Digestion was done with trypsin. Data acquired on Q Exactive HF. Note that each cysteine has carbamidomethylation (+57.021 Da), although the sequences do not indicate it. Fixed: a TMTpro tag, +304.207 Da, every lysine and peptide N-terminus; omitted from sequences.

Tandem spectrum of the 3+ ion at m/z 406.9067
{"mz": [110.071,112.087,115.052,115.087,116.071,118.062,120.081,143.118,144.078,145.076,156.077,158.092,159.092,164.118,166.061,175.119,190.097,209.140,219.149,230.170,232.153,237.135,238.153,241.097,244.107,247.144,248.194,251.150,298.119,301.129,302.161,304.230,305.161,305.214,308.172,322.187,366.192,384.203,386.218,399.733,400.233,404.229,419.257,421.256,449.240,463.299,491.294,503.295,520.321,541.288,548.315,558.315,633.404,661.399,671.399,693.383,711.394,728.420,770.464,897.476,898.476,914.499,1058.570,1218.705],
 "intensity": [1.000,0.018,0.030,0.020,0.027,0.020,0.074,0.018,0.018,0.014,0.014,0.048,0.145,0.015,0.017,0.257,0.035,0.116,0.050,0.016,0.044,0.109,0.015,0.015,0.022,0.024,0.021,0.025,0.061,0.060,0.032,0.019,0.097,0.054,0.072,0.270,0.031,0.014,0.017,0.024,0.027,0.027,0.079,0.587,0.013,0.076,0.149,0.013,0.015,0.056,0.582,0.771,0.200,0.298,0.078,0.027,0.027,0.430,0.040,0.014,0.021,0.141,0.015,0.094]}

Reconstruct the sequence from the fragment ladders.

At charge 3+, a precursor m/z of 406.9067 gives a neutral mass of 1217.698 Da.

y ions read from the C-terminal end; the starting point is water plus a proton (19.018):
y1 175.119: +156.101 = R
y2 322.187: +147.068 = F
y3 421.256: +99.069 = V
y4 558.315: +137.059 = H
y5 671.399: +113.084 = L/I
y6 728.420: +57.021 = G
From: last y ion; to: whole peptide (MH+); difference: 490.29 = W with the terminal +304.21

The b-ion series, read from the N-terminus, with a start of 1.007 (one proton):
b1 491.294: +490.287 = W with the terminal +304.21
b2 548.315: +57.021 = G
b3 661.399: +113.084 = L/I

The sequence assigned to this spectrum is WGLHVFR, and its computed mass is 1217.699 Da. Note that the steps do not separate L from I.

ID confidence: secure, 99%
Annotation:
mz,ion
110.071,Imm-H
558.315,y4
421.256,y3
548.315,b2
728.420,y6
661.399,b3
322.187,y2
175.119,y1
633.404,a3
491.294,b1
159.092,Imm-W
209.140,int HV-CO
237.135,int HV
305.161,y2-NH3
1218.705,prec
671.399,y5
463.299,a1
120.081,Imm-F
308.172,int GLH
541.288,y4-NH3
305.214,tag ion
219.149,int VF-CO
158.092,y1-NH3
404.229,y3-NH3
711.394,y6-NH3
251.150,int LH
247.144,int VF
399.733,b4(2+)
112.087,Imm-R-NH3
520.321,a2
384.203,int HVF